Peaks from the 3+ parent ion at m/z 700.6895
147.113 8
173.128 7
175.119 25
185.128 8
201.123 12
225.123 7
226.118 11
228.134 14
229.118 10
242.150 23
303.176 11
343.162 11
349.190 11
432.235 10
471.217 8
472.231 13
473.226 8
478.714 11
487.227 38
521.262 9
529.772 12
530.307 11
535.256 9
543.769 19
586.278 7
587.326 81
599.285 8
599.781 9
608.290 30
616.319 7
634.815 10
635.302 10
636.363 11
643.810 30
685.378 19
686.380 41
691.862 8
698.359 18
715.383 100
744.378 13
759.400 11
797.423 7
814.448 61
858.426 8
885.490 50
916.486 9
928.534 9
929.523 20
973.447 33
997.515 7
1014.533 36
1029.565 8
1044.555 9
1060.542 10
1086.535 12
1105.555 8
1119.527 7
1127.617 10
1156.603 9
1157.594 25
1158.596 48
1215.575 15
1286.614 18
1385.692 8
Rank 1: AGRFPSQNDLEAVQGNIQR
Confidence: near certain, 99%
Mods: none
Monoisotopic mass: 2099.0508 Da
Error: -2.0 ppm
Share of listed intensity explained: 68%
Backbone bonds with an ion: 13 of 18
Observed mass: 2099.047 Da
Labelled peaks: 175.12 y1 | 303.18 y2 | 530.31 y4 | 587.33 y5 | 715.38 y6 | 814.45 y7 | 885.49 y8 | 1014.53 y9 | 1127.62 y10 | 432.24 b4 | 616.32 b6 | 744.38 b7 | 858.43 b8 | 973.45 b9 | 487.23 b9 2+ | 1086.54 b10 | 543.77 b10 2+ | 1215.58 b11 | 608.29 b11 2+ | 1286.61 b12 | 643.81 b12 2+ | 1385.69 b13 | 698.36 y6-NH3 | 797.42 y7-NH3 | 997.52 y9-NH3 | 478.71 b9-NH3 2+ | 535.26 b10-NH3 2+ | 599.78 b11-NH3 2+ | 635.30 b12-NH3 2+ | 201.12 int(DL-CO) | 228.13 int(VQ) | 229.12 int(DL) | 242.15 int(IQ) | 343.16 int(NDL) | 471.22 int(QNDL)

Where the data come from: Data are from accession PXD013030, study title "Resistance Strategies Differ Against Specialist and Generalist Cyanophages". Conditions of this sample: organism: Synechococcus; treatment: cyanophage infection. The proteins were cleaved with trypsin. Mass spectrometer: Q Exactive. Fragmentation method: HCD.